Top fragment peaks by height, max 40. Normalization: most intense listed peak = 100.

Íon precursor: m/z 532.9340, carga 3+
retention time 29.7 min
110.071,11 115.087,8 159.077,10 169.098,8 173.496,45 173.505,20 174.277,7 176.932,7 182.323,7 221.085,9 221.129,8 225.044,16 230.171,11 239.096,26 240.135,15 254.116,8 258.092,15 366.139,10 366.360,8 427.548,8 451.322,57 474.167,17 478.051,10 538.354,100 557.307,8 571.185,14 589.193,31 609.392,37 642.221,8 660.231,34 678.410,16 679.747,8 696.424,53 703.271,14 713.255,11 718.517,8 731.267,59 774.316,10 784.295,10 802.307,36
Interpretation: PC(cam)SEDAAAVSASK(tmtpro) - 99%
Mods: carbamidomethylation on C2 and a TMTpro tag on K13
Share of listed intensity explained: 67%
Bond coverage: 10 of 12
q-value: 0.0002
Source protein: Deoxyuridine 5'-triphosphate nucleotidohydrolase (Dut, Q9CQ43)
Organism: Mus musculus
Interpreted peaks:
- 538.354: y2
- 731.267: b7
- 451.322: y1
- 696.424: y4
- 609.392: y3
- 802.307: b8
- 660.231: b6
- 589.193: b5
- 474.167: b4
- 678.410: y4-H2O
- 258.092: b2
- 703.271: a7
- 571.185: b5-H2O
- 713.255: b7-H2O
- 159.077: internal SA
- 784.295: b8-H2O
- 774.316: a8
- 642.221: b6-H2O

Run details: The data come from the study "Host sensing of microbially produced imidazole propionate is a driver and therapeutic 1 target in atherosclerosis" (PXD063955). Sampled organism(s): Mus musculus. Digestion: trypsin. The fragmentation method was HCD, and the measurements were made on Orbitrap Fusion.